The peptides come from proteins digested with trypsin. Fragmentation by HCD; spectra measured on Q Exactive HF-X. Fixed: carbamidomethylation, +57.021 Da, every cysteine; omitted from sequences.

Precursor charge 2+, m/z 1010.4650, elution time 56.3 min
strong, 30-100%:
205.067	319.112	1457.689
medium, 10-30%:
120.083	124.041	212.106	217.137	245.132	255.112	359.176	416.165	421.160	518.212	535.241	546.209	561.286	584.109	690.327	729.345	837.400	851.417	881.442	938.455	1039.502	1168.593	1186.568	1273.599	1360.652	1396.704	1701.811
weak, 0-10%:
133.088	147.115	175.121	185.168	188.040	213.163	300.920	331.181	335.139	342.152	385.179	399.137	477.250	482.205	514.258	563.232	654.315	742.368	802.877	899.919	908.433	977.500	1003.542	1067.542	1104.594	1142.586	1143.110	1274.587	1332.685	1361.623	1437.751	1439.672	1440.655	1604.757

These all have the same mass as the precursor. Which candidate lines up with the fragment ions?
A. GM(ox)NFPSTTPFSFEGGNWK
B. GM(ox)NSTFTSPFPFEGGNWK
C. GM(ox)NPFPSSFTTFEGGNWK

Selected: C, GM(ox)NPFPSSFTTFEGGNWK.

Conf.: very high, 99%
Fragment annotation: y13 1457.689; b2 205.067; b3 319.112; y13^2+ 729.345; y5 561.286; b5-NH3 546.209; int. NPF 359.176; int. PF-CO 217.137; a5 535.241; y9 1039.502; b4 416.165; imm F 120.083; y15 1701.811; int. PF 245.132; y7 837.400; y8 938.455; b3-CH4SO 255.112; y6 690.327; y11 1273.599; y10 1186.568; y15^2+ 851.417; int. NP 212.106; b5 563.232; b4-NH3 399.137; y1 147.115; y13-NH3 1440.655; y13-H2O 1439.672; y14^2+ 802.877; y16^2+ 908.433; y14 1604.757; y16-NH3^2+ 899.919